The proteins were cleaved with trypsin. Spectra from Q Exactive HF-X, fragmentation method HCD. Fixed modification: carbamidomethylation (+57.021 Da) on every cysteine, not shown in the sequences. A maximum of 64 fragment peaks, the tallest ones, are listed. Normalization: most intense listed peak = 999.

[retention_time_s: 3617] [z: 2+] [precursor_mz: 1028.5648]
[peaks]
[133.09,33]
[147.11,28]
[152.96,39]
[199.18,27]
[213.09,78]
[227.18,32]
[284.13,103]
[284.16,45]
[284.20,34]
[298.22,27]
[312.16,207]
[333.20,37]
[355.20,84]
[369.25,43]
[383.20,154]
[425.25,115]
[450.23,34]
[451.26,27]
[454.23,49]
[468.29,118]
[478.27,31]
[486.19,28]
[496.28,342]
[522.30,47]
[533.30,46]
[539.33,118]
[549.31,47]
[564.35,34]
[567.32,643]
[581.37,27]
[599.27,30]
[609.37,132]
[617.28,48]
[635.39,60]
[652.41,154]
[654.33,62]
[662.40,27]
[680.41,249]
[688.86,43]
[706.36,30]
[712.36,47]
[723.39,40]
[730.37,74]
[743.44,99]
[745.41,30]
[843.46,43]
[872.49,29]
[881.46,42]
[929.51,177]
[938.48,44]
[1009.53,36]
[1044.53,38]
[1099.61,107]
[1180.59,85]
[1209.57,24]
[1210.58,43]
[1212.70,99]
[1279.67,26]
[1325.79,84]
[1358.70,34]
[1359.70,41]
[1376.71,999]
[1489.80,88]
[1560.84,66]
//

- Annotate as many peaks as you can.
  - 147.11: y1 +K
- 333.20: y2 +W
- 654.33: y5 +SAY
- 881.46: y7 +NI
- 938.48: y8 +G
- 1009.53: y9 +A
- 1180.59: y11 +GN
- 1279.67: y12 +V
- 1376.71: y13 +P
- 688.86: y13^2
- 745.41: y14^2 +I
- 284.13: b3 +APD
- 383.20: b4 +V
- 496.28: b5 +L
- 567.32: b6 +A
- 680.41: b7 +I
- 1358.70: y13-18
- 1359.70: y13-17
- 478.27: b5-18
- 549.31: b6-18
- 662.40: b7-18
- 355.20: a4
- 468.29: a5
- 539.33: a6
- 652.41: a7
- 213.09: int(PD)
- 284.20: int(VLA)
- 298.22: int(LAI)
- 312.16: int(PDV)
- 425.25: int(PDVL)
- 609.37: int(PDVLAI)

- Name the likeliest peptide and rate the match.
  {"APDVLAIPVGNAGNISAYWK": "high"}

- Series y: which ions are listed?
  y1, y2, y5, y7, y8, y9, y11, y12, y13 and y14.

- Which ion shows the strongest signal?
  The peak at m/z 1376.71 comes from y13, that is, the last 13 residues (PVGNAGNISAYWK), charge 1+.

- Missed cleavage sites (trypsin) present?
  No missed cleavages.